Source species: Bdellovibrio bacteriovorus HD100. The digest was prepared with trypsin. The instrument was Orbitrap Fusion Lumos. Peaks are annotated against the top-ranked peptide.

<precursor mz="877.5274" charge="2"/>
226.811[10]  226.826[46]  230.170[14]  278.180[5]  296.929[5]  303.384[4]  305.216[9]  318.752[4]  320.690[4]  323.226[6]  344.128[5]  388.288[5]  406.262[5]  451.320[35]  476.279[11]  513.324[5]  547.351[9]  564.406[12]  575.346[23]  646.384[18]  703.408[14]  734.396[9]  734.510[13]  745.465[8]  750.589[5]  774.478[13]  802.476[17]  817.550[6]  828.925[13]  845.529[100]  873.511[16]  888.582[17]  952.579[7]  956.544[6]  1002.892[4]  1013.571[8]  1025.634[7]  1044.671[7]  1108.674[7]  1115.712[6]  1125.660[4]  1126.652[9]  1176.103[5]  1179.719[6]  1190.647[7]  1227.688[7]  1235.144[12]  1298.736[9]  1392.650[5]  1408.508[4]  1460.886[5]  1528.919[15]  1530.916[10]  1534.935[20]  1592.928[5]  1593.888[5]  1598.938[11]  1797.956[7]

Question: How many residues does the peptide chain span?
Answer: The peptide is 12 residues long.

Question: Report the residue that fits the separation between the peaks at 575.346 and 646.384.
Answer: Subtraction gives 71.038, which matches the residue mass of alanine (A) (71.037).

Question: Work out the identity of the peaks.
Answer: 451.32 y1 +K(tmtpro), 564.41 y2 +I, 734.51 y4 +GL, 952.58 y6 +AM(ox), 1108.67 y8 +GV, 1179.72 y9 +A, 476.28 b2 +(tmtpro)-GN, 575.35 b3 +V, 646.38 b4 +A, 703.41 b5 +G, 802.48 b6 +V, 873.51 b7 +A, 1190.65 b10 +M(ox)GL, 817.55 y5-CH4SO, 888.58 y6-CH4SO, 1044.67 y8-CH4SO, 1115.71 y9-CH4SO, 956.54 b8-CH4SO, 1013.57 b9-CH4SO, 1126.65 b10-CH4SO, 547.35 a3, 774.48 a6, 845.53 prec-CH4SO++, 305.22 tag ion

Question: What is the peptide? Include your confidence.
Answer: (tmtpro)-GNVAGVAM(ox)GLIK(tmtpro)
Estimated confidence: 0.99

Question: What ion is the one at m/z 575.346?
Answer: The signal at m/z 575.346 is annotated b3: the first 3 residues (GNV), charge 1+.

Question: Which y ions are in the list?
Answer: y1, y2, y4, y6, y8 and y9.